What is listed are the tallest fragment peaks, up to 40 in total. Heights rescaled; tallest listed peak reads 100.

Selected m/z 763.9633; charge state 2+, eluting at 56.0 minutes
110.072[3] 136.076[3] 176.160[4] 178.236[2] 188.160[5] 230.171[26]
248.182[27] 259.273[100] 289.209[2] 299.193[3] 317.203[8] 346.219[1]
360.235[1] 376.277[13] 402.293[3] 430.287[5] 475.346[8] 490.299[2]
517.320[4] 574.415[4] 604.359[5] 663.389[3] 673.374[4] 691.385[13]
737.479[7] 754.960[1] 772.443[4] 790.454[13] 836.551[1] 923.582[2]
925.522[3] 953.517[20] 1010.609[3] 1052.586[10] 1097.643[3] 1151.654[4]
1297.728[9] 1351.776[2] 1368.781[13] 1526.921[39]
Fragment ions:
| m/z | ion |
|---|---|
| 376.277 | y1 +K(+229.16) |
| 475.346 | y2 +V |
| 574.415 | y3 +V |
| 737.479 | y4 +Y |
| 836.551 | y5 +V |
| 923.582 | y6 +S |
| 1010.609 | y7 +S |
| 1097.643 | y8 +S |
| 317.203 | b1 +(+229.16)-S |
| 430.287 | b2 +L |
| 517.320 | b3 +S |
| 691.385 | b5 +SS |
| 790.454 | b6 +V |
| 953.517 | b7 +Y |
| 1052.586 | b8 +V |
| 1151.654 | b9 +V |
| 673.374 | b5-H2O |
| 772.443 | b6-H2O |
| 289.209 | a1 |
| 402.293 | a2 |
| 663.389 | a5 |
| 925.522 | a7 |
| 754.960 | prec-H2O++ |
| 1526.921 | prec |
| 136.076 | imm(Y) |
| 230.171 | cleaved tag |
Best hit: (+229.16)-SLSSSVYVVK(+229.16) (99%)
Elemental formula: C64[13C]8H121N13[15N]2O20; Precursor mass error: -0.1 ppm; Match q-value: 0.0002; Protein: Succinate--CoA ligase [ADP-forming] subunit beta (sucC, P80886); Residues: 37-46; Taxon: Bacillus subtilis; Observed mass: 1525.912 Da; Residues the ladder does not order: none

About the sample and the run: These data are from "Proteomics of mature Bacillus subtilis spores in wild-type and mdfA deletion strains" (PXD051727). The sample was taken from Bacillus subtilis PY79. Sample details: strain: PY79; material: mature spores; extract: high pH reversed-phase peptide fraction; fraction: 8. The enzyme used for digestion was trypsin. The spectra were recorded on Orbitrap Fusion.